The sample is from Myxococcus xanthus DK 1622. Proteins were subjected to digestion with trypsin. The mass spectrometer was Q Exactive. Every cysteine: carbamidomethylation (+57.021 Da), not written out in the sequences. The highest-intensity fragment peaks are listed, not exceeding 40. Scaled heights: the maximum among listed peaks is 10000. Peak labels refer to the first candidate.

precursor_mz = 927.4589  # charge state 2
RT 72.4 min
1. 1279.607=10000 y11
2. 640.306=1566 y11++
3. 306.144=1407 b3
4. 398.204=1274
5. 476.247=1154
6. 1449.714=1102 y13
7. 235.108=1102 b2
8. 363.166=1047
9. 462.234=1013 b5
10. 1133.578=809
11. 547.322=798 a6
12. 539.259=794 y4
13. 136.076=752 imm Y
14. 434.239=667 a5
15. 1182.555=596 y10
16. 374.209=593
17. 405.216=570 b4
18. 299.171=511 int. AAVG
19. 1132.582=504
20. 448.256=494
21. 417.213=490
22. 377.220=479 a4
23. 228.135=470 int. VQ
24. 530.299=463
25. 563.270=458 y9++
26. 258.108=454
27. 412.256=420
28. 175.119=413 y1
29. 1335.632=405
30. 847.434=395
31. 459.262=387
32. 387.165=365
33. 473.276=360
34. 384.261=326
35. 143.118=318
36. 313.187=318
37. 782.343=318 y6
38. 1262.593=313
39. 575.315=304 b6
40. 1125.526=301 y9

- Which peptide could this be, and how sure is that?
  - YAAVGIPGPFVQDNYSR | high

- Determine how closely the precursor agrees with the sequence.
  Taking 927.4627 as the calculated m/z, the error equals -4.1 ppm.